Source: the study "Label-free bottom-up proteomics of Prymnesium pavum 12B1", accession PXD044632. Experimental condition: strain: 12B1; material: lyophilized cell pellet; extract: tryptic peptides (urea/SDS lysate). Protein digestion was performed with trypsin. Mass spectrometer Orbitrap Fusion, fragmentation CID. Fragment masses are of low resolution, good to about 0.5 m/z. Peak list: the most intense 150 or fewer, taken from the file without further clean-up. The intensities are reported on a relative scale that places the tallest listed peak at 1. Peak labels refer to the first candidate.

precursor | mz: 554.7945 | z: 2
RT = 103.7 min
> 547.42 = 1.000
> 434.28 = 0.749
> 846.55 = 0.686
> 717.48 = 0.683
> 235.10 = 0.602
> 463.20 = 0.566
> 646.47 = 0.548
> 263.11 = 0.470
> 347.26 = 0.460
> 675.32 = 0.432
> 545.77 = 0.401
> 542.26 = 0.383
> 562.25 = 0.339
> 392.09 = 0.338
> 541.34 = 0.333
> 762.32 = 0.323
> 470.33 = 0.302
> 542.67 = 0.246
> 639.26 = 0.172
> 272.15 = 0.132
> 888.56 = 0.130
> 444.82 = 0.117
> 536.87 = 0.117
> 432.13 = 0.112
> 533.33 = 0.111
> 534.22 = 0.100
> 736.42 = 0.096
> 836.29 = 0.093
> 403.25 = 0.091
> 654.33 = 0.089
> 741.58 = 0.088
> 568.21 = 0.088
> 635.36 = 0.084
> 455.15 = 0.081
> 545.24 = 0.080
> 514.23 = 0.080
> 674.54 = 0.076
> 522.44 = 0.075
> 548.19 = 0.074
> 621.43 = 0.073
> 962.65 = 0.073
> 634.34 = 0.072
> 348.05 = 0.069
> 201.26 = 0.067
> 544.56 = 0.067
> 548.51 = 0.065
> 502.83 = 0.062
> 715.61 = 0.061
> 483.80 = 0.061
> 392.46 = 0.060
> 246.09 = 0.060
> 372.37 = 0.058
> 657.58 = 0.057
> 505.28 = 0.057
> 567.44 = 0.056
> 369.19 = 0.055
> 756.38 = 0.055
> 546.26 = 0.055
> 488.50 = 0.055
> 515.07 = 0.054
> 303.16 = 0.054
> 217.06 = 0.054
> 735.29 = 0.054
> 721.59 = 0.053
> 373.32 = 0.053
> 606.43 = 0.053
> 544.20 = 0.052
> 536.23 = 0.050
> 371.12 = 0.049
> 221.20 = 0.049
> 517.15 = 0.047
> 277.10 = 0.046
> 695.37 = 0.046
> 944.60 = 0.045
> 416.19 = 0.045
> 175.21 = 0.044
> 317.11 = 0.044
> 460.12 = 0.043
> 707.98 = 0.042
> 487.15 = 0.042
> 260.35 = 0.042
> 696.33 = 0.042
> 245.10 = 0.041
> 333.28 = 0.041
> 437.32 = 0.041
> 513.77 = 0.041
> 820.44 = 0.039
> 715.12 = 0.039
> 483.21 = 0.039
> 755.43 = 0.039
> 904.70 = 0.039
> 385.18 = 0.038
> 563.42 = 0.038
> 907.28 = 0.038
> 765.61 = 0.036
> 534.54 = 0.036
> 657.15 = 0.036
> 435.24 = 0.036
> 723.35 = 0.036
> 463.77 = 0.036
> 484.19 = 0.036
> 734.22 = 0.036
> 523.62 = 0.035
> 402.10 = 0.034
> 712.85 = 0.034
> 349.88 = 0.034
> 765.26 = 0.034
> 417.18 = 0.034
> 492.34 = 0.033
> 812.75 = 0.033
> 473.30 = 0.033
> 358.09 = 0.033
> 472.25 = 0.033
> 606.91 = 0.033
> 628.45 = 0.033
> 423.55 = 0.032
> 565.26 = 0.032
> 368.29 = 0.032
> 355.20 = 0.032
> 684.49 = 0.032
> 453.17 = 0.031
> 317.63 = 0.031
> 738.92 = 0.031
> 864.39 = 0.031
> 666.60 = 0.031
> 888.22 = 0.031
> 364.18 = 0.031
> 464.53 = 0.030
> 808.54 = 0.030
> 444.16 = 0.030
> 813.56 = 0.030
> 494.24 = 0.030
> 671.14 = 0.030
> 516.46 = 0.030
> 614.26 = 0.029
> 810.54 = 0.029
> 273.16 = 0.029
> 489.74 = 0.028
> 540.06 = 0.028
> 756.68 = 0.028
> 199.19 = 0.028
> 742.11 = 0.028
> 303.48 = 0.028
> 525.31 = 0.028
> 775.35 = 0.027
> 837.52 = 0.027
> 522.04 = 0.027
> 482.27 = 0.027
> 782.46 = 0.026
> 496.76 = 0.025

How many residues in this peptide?
10 residues.

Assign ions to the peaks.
{"347.26": "y3 +SLK", "434.28": "y4 +S", "547.42": "y5 +I", "646.47": "y6 +V", "717.48": "y7 +A", "846.55": "y8 +E", "263.11": "b2 +DF", "392.09": "b3 +E", "463.20": "b4 +A", "562.25": "b5 +V", "675.32": "b6 +I", "762.32": "b7 +S", "628.45": "y6-H2O", "245.10": "b2-H2O", "235.10": "a2", "364.18": "a3", "545.77": "precursor-H2O^2", "563.42": "b5+i"}

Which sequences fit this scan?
{"DFEAVISSLK": 0.99}

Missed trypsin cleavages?
None.

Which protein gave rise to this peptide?
NadR/Ttd14 AAA domain-containing protein (AB1Y20_004641, A0AB34IZD2), residues 54 to 63.

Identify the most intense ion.
m/z 547.42 is assigned as y5, that is, the last 5 residues (ISSLK), charge 1+.

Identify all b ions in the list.
b2, b3, b4, b5, b6 and b7.